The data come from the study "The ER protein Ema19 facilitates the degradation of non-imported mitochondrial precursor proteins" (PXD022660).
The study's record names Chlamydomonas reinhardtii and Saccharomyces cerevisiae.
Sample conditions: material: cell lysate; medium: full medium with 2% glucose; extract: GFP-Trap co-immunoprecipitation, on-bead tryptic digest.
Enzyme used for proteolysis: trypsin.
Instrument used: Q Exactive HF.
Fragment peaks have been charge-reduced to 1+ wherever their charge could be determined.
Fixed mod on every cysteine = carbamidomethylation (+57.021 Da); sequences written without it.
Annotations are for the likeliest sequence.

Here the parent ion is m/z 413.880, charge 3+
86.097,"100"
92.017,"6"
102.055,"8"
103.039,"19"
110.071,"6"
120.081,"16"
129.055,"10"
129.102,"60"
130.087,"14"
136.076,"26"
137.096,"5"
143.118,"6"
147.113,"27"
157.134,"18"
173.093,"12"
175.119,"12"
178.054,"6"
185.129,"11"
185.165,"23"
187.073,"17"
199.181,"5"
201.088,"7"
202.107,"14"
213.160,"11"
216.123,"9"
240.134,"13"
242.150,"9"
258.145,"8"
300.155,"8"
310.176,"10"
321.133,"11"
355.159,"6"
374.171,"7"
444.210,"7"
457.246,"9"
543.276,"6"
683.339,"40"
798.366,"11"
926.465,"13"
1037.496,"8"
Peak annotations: 86.10 (immonium L/I) | 102.06 (immonium E) | 120.08 (immonium F) | 129.10 (y1-H2O+) | 130.09 (y1-NH3+) | 136.08 (immonium Y) | 147.11 (y1+) | 157.13 (a2+) | 173.09 (AE-CO internal) | 185.13 (b2+) | 201.09 (AE internal) | 240.13 (EK-H2O internal) | 258.15 (EK internal) | 310.18 (y2+) | 374.17 (PEF internal) | 444.21 (AEKD internal) | 457.25 (y3+) | 683.34 (y5+) | 798.37 (y6+) | 926.47 (y7+) | 1037.50 (y8-H2O+)
Proposed peptides:
- LAEKDPEFYK	99%
PTMs: none
Elemental formula: C58H86N12O18
Monoisotopic mass: 1238.6183 Da
Matched intensity: 69%
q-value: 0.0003
Protein: Nucleolar complex protein 2 (NOC2, P39744)
Species: Saccharomyces cerevisiae
Observed mass: 1238.618 Da